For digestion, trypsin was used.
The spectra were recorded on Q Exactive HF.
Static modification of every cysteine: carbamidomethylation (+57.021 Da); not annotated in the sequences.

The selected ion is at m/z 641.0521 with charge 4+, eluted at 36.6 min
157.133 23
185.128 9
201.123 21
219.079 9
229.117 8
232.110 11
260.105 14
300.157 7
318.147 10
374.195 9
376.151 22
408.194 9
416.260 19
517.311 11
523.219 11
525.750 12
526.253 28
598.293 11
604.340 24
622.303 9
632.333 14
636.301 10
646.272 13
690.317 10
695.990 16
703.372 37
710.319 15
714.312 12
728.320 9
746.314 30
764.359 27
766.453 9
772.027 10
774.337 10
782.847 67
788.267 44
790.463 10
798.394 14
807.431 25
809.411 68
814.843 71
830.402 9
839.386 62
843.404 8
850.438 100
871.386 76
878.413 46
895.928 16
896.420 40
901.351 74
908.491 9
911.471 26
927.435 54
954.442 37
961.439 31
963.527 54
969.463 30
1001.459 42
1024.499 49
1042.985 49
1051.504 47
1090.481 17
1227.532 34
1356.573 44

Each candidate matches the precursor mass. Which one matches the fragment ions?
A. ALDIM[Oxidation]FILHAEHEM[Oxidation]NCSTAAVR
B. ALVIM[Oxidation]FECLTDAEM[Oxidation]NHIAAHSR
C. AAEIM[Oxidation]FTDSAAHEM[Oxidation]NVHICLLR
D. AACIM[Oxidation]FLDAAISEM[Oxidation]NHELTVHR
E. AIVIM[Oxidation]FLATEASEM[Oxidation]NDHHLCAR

Select A (ALDIM[Oxidation]FILHAEHEM[Oxidation]NCSTAAVR). Matched b and y ions per candidate: 12 for A, 2 for B, 0 for C, 0 for D and 1 for E.

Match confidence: very strong
Fragment annotation:
mz,ion
157.133,a2
185.128,b2
300.157,b3
376.151,internal DIM[Oxidation]
408.194,internal IM[Oxidation]F
416.260,y4
517.311,y5
523.219,internal DIM[Oxidation]F
604.340,y6
646.272,y11(2+)
714.312,y13-CH4SO(2+)
746.314,y13(2+)
764.359,y7
782.847,y14-CH4SO(2+)
814.843,y14(2+)
839.386,y15-CH4SO(2+)
871.386,y15(2+)
878.413,y8
969.463,y17-CH4SO(2+)
1001.459,y17(2+)